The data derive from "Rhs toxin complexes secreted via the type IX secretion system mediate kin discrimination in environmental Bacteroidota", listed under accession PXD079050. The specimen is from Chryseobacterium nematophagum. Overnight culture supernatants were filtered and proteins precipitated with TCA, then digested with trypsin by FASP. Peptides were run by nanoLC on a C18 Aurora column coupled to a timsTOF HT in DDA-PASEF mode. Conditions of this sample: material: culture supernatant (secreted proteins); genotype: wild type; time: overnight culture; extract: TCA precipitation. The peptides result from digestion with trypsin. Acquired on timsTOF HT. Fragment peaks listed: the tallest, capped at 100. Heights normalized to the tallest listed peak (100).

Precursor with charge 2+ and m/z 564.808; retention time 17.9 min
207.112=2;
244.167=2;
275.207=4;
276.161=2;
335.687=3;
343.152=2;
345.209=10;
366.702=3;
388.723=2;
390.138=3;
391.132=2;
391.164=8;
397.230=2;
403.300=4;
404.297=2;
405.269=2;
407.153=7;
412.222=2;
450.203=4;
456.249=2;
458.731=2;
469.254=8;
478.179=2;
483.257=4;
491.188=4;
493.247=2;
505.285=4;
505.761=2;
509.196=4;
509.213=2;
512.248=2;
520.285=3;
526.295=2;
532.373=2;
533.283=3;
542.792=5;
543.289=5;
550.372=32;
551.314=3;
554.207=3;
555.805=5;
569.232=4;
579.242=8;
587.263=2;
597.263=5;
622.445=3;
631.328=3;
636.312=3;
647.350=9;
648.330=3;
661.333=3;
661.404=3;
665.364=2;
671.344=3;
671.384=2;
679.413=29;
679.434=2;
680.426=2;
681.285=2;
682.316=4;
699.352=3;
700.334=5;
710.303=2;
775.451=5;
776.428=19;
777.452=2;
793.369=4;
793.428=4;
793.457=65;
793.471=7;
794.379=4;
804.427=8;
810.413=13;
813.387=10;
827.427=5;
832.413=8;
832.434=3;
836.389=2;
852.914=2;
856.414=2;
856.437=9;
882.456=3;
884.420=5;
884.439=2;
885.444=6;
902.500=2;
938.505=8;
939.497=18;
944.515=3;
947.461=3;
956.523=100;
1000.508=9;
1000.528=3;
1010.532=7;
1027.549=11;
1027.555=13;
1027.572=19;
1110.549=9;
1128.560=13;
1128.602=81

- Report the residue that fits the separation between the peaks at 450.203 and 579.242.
  A gap of 129.039 fits glutamate (E), residue mass 129.043.

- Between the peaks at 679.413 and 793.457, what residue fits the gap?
  Gap: 114.044 | Match: asparagine (N) | Residue mass: 114.043

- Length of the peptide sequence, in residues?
  9 residues in total.

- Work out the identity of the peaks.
  y7 956.523
p 1128.602
y6 793.457
y4 550.372
y5 679.413
y6-NH3 776.428
y7-NH3 939.497
y8 1027.555
y7-H2O 938.505
int(NEF) 391.164
b5 579.242
int(YNE) 407.153
y8-NH3 1010.532
p-H2O^2 555.805
y6-H2O 775.451
y8-H2O^2 505.285
y2 275.207
y3 403.300
b4 450.203
y5-H2O 661.404
b7-H2O 836.389
y6-NH3^2 388.723
y6^2 397.230
y8-NH3^2 505.761

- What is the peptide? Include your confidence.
  TAYNEFKKK 99%

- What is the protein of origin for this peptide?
  Uncharacterized protein (D1631_11500, A0A3M7THE0), residues 187 to 195 (not unique: other genes encoding it, 1).